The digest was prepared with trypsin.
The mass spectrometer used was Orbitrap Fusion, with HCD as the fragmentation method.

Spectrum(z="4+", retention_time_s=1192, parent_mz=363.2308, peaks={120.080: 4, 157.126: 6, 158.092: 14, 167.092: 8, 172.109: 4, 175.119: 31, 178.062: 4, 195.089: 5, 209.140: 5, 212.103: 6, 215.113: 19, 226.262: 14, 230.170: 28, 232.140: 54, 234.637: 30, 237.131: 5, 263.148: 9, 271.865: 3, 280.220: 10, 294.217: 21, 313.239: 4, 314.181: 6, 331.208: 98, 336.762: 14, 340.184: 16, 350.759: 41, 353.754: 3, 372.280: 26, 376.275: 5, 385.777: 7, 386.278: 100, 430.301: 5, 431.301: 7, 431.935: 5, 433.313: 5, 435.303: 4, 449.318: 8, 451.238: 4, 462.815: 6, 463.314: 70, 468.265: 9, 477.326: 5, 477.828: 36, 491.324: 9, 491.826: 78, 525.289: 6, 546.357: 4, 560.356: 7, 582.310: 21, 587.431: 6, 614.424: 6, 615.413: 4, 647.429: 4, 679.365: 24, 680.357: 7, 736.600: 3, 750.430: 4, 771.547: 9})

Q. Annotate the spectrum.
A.
b3^2: 386.278
y3: 331.208
b6^2: 491.826
b5^2: 463.314
y2: 232.140
b2^2: 350.759
y1: 175.119
y4^2: 234.637
whole tag: 230.170
y7: 679.365
y6: 582.310
b1^2: 294.217
y2-NH3: 215.113
y7^2: 340.184
y1-NH3: 158.092
b3: 771.547
y4: 468.265
y5^2: 263.148
int GH-CO: 167.092
b7^2: 560.356
y3-NH3: 314.181
b1: 587.431
y5: 525.289
int PGG: 212.103
int GH: 195.089
y4-NH3: 451.238

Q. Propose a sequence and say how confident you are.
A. [+229.1629]-K[+229.1629]LAPGGHVGR
Assignment confidence: confident

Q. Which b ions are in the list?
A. b1, b2, b3, b5, b6 and b7.

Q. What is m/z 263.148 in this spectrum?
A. The peak at m/z 263.148 is the ion y5^2, which here means the last 5 residues (GHVGR), charge 2+.

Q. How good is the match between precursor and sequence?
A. Error -2.8 ppm vs. calculated m/z 363.2318.